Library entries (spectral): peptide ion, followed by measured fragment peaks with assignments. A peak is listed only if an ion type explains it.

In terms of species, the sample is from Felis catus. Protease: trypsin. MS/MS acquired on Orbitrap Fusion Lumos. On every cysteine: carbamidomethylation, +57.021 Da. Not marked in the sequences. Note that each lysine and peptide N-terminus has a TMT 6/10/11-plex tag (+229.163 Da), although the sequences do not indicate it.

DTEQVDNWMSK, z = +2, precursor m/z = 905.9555
230.169	100	whole tag
345.196	36	b1
376.274	52	y1
463.307	52	y2
575.286	26	b3
594.347	32	y3
703.343	49	b4
802.411	21	b5
894.464	37	y5
895.473	39	y5 M+1
897.445	36	parent-17^2+
917.433	35	b6
918.440	41	b6 M+1
Estimated probability: 99%

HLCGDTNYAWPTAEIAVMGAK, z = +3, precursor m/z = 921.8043
136.075	22	Imm-Y
159.091	50	Imm-W
171.112	8	internal AV
181.096	10	internal PT-18
199.107	10	internal PT
230.169	30	whole tag
252.133	17	internal PTA-18
270.144	13	internal PTA
314.170	6	internal AEI
367.228	18	b1
376.275	46	y1
399.186	47	internal PTAE
406.699	13	b5^2+
447.312	25	y2
448.217	8	b6-18^2+
457.224	8	b6^2+
480.312	18	b2
504.333	100	y3
505.239	18	b7-18^2+
512.270	11	internal PTAEI
514.244	56	b7^2+
583.306	14	internal PTAEIA
595.775	52	b8^2+
631.294	22	b9^2+
635.373	84	y4
640.341	12	b3
724.334	12	b10^2+
734.441	45	y5
772.861	9	b11^2+
805.478	44	y6
812.389	27	b5
918.560	23	y7
1027.480	40	b7
1047.604	9	y8
1162.548	12	a8
1190.542	33	b8
1233.589	9	a9
1261.579	73	b9
1316.740	24	y11
1419.663	14	a10
1447.655	32	b10
Estimated probability: 99%